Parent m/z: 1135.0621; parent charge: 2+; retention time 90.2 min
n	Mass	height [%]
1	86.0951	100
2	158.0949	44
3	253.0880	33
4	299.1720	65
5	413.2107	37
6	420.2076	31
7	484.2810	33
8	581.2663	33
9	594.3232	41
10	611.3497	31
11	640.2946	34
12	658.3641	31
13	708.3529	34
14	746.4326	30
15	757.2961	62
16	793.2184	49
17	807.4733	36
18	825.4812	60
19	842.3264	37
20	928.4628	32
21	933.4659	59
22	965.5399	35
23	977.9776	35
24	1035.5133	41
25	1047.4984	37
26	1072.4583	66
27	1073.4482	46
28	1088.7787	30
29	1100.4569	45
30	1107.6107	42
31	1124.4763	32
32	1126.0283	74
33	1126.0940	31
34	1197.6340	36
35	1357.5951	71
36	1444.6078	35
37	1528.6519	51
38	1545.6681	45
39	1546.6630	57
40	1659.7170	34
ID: NAINVVLTSADVTVDGFC(cam)MSR
Match probability: 0.90
Chemical formula: C95H157N27O33S2; Precursor mass error: +9.6 ppm
Identified fragments:
1072.4583 → y(9)+
1357.5951 → y(12)+
1444.6078 → y(13)+
1545.6681 → y(14)+
299.1720 → b(3)+
413.2107 → b(4)+
611.3497 → b(6)+
825.4812 → b(8)+
1197.6340 → b(12)+
1528.6519 → y(14)-NH3+
594.3232 → b(6)-NH3+
807.4733 → b(8)-H2O+
965.5399 → b(10)-H2O+
158.0949 → a(2)+
1126.0283 → parent-H2O++
86.0951 → immonium L/I
1546.6630 → y(14)+ isotope

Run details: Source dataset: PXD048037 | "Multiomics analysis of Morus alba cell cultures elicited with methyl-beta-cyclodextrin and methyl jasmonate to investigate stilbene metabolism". Sample origin: Morus alba. Sample conditions: material: suspension culture cells; extract: total protein, phenol extraction, tryptic digest; time: 72 h. Digest: trypsin. Run on 6550 iFunnel Q-TOF LC/MS, fragmented with CID.